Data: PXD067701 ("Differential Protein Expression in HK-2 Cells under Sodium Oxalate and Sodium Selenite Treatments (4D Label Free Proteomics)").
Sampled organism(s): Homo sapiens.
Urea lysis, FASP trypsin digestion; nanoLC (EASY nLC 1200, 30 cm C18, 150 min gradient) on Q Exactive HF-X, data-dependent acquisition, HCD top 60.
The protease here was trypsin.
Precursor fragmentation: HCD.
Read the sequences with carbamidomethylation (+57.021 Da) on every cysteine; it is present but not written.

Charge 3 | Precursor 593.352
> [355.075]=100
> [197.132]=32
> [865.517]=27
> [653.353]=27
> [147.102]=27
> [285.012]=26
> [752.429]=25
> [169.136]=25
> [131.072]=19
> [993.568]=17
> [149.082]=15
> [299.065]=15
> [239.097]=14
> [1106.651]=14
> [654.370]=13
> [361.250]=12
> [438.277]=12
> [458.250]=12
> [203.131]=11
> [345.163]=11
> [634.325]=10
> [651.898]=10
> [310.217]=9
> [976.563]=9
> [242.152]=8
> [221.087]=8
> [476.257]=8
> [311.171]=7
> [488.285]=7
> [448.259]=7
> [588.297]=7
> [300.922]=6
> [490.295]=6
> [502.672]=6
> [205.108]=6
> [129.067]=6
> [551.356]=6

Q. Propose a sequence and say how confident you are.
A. GAFSIPVIQIVYETLK
Estimated confidence: secure, 99%

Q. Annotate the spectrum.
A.
  129.07 b2
  310.22 internal-IPV
  345.16 b4-18
  361.25 y3
  438.28 internal-PVIQ
  448.26 a5
  458.25 b5-18
  476.26 b5
  488.29 y8-18(2+)
  490.30 y4
  651.90 y11(2+)
  653.35 y5
  654.37 b7-18
  752.43 y6
  865.52 y7
  976.56 y8-17
  993.57 y8
  1106.65 y9

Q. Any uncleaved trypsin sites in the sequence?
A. Zero.

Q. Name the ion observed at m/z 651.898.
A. Peak m/z 651.898 -> y11(2+): the last 11 residues (PVIQIVYETLK), charge 2+.

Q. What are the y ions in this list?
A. y3, y4, y5, y6, y7, y8, y9 and y11.

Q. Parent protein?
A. ATP-dependent RNA helicase DDX1 (DDX1, Q92499), residues 54 to 69.